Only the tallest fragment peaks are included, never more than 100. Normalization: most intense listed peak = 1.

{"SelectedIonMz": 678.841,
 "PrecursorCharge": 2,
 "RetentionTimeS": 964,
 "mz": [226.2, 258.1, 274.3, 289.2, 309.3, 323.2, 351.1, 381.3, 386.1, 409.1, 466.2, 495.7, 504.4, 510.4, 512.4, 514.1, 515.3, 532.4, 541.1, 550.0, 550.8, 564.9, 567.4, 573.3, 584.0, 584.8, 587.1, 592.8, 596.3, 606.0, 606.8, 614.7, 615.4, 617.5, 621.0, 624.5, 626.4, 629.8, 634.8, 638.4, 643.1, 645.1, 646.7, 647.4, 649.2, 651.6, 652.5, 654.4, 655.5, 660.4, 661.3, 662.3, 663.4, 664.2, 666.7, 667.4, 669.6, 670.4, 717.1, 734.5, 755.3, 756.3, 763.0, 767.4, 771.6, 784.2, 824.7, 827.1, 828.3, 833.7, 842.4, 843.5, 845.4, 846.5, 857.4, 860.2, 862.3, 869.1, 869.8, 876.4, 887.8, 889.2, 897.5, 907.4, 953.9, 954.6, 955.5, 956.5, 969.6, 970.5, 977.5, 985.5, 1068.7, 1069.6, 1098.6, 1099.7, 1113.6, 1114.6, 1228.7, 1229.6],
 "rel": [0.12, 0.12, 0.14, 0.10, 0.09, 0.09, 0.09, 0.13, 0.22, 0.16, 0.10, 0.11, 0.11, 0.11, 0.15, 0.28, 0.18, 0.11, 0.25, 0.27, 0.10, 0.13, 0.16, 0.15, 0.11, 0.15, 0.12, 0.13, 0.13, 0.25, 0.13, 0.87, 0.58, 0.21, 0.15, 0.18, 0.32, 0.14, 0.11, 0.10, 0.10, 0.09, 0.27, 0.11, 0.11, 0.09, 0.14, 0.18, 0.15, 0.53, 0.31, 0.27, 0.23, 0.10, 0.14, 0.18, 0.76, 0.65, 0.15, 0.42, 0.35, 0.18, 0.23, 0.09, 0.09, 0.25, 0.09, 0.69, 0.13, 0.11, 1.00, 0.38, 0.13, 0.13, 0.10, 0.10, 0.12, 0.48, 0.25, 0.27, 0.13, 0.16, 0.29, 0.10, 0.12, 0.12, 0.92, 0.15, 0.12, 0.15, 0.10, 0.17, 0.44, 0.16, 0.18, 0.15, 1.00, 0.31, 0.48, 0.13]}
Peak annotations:
381.3 → y3
512.4 → y4
755.3 → y6
842.4 → y7
955.5 → y8
1068.7 → y9
1228.7 → y10
289.2 → b2
515.3 → b4
845.4 → b7
1113.6 → b9
226.2 → y2-H2O
669.6 → precursor-H2O++
756.3 → y6 M+1
843.5 → y7 M+1
956.5 → y8 M+1
1069.6 → y9 M+1
1114.6 → b9 M+1
1229.6 → y10 M+1
First choice: KC(+57.02)ILSNEMHPK
Certainty: 99%
Lower-ranked matches: -
Monoisotopic mass: 1355.6690 Da
Backbone bonds with an ion: 8 of 10
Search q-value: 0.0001
Observed mass: 1355.667 Da

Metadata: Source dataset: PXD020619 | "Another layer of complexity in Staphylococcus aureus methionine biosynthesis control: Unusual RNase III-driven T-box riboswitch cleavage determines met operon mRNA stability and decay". Material from Staphylococcus aureus subsp. aureus str. Newman was analysed. The sample: strain: Newman; material: cells; medium: chemically defined medium without methionine; treatment: methionine addition after methionine deprivation; dose: 10 mM methionine; time: 240 min after methionine addition; method: Orbitrap Elite, label-free. Proteins were cut into peptides with trypsin. Ions fragmented via CID. The fragment scans are low resolution (about ±0.5 m/z).